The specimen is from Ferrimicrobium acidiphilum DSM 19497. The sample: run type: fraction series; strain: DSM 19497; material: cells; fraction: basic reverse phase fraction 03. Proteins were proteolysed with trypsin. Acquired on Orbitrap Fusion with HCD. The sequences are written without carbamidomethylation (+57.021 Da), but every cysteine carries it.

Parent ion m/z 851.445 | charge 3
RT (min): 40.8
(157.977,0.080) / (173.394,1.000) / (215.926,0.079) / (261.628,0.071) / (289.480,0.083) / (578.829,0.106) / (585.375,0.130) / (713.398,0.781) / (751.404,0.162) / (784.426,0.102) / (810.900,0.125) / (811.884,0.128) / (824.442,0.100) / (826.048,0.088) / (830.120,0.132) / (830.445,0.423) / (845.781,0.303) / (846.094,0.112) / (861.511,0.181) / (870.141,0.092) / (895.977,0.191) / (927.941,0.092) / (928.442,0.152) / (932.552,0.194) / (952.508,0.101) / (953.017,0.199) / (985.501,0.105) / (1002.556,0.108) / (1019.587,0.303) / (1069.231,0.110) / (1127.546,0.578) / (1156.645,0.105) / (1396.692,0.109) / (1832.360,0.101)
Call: SDVTM(+15.99)VLHLDPATHSAYLLSLPR (90%)
Modified residues: oxidation on M5; Monoisotopic mass: 2551.3105 Da; Matched intensity: 56%; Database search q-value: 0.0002; Protein's organism: Ferrimicrobium acidiphilum; Measured neutral mass: 2551.313 Da
Peak annotations: {"y5": 585.375, "y7": 861.511, "y8": 932.552, "y9": 1019.587, "y10": 1156.645, "y10++": 578.829, "y13++": 713.398, "y16++": 895.977, "y17++": 952.508, "b10": 1127.546, "b13": 1396.692, "b15++": 810.900, "b17++": 927.941, "y9-NH3": 1002.556, "prec-NH3+++": 845.781, "b17++ iso1": 928.442, "y17++ iso1": 953.017}